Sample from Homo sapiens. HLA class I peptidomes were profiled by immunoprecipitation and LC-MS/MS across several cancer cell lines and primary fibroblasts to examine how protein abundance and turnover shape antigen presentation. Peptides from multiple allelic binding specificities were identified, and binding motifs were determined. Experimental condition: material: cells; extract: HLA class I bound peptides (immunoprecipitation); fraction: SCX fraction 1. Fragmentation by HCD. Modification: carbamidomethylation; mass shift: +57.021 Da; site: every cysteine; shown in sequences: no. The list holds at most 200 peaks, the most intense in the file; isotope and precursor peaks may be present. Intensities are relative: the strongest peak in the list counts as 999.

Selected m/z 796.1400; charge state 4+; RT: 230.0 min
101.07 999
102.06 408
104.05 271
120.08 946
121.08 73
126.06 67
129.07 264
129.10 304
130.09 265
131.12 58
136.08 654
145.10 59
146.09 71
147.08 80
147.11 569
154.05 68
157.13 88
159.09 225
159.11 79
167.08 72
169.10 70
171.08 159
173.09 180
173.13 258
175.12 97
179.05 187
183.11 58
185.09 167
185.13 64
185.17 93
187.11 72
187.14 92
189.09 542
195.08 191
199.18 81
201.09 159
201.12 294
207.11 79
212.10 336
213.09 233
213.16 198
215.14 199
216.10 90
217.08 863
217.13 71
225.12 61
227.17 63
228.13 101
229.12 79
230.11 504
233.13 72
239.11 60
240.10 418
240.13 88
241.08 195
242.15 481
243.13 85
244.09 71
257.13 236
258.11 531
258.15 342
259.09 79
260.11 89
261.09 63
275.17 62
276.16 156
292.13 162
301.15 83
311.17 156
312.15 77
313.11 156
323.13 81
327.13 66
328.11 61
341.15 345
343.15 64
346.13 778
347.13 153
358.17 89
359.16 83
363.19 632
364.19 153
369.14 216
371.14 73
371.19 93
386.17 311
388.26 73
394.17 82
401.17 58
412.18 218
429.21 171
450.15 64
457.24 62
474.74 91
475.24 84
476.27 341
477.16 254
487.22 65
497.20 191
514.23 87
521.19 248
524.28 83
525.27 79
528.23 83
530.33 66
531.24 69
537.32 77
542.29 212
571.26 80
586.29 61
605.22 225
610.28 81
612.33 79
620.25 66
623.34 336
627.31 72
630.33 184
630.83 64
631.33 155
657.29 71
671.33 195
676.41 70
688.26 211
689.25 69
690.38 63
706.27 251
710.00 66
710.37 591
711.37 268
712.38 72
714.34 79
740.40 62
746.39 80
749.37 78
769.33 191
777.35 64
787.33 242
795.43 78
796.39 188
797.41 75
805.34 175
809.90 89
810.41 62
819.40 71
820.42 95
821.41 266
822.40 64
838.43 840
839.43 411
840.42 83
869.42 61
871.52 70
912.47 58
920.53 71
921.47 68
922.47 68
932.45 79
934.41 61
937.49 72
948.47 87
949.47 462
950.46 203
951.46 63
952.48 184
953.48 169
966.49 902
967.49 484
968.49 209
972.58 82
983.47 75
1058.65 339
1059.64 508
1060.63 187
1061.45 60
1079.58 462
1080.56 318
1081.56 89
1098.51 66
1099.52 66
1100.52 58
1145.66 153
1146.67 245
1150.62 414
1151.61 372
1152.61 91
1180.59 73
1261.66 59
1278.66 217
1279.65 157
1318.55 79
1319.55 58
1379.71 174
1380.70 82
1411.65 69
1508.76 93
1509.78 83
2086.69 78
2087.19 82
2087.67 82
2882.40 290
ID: SEEMQTVQQEQLLQETQALQQSFLSEK picked at isotope +1
Conf.: very likely
Molecular formula: C134H218N36O51S; Share of listed intensity explained: 59%; From protein: Plectin (PLEC, Q15149); Residues the ladder does not order: S1-E2, E10-Q11, L12-Q14
Assigned peaks: 147.11 is y1; 276.16 is y2; 363.19 is y3; 476.27 is y4; 623.34 is y5; 710.37 is y6; 838.43 is y7; 966.49 is y8; 1079.58 is y9; 1150.62 is y10; 1278.66 is y11; 1379.71 is y12; 1508.76 is y13; 217.08 is b2; 346.13 is b3; 477.16 is b4; 605.22 is b5; 706.27 is b6; 805.34 is b7; 1061.45 is b9; 1318.55 is b11; 129.10 is y1-H2O; 130.09 is y1-NH3; 258.15 is y2-H2O; 173.09 is y3-H2O^2; 820.42 is y7-H2O; 821.41 is y7-NH3; 949.47 is y8-NH3; 474.74 is y8-H2O^2; 1261.66 is y11-NH3; 809.90 is y14-H2O^2; 328.11 is b3-H2O; 688.26 is b6-H2O; 689.25 is b6-NH3; 787.33 is b7-H2O; 189.09 is a2; 157.13 is AL-CO internal; 173.13 is TV-CO internal; 183.11 is TV-H2O internal; 185.13 is AL internal; 199.18 is LL-CO internal; 201.12 is TV internal; 212.10 is QT-H2O internal; 216.10 is QS internal; 227.17 is LL internal; 228.13 is VQ internal; 230.11 is QT internal; 240.10 is QE-H2O internal; 242.15 is QL internal; 257.13 is QQ internal; 258.11 is QE internal; 260.11 is MQ internal; 261.09 is EM internal; 301.15 is TQA internal; 341.15 is QET-H2O internal; 359.16 is QET internal; 371.19 is EQL internal; 386.17 is QQE internal; 457.24 is QTVQ internal; 514.23 is QQEQ internal; 101.07 is Q immonium; 102.06 is E immonium; 104.05 is M immonium; 120.08 is F immonium; 121.08 is F immonium+i; 347.13 is b3+i; 475.24 is y8-H2O^2+i; 711.37 is y6+i; 810.41 is y14-H2O^2+i; 822.40 is y7-NH3+i; 839.43 is y7+i; 967.49 is y8+i; 968.49 is y8+2i; 1279.65 is y11+i; 1319.55 is b11+i